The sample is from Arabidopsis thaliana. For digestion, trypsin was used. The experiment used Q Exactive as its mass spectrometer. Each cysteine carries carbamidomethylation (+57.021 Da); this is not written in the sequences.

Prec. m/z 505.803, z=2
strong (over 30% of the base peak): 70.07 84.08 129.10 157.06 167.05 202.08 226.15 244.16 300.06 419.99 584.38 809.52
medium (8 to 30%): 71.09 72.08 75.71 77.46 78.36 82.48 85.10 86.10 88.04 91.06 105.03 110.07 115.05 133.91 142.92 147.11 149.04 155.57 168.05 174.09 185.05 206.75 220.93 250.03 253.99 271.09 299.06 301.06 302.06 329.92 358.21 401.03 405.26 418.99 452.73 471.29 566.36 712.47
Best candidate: SNPKIINPK [secure]
Modifications: none
Molecular formula: C45H79N13O13
Matched intensity: 55%
Bonds covered: 7 of 8
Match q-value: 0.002
Precursor neutral mass: 1009.591 Da
Order not shown by the fragments: S1-N2
Peak labels:
mz,ion
147.11,y1
244.16,y2
358.21,y3
471.29,y4
584.38,y5
712.47,y6
809.52,y7
405.26,y7^2
202.08,b2
129.10,y1-H2O
226.15,y2-H2O
185.05,b2-NH3
174.09,a2
566.36,internal PKIIN
70.07,imm(P)
84.08,imm(K-NH3)
86.10,imm(L/I)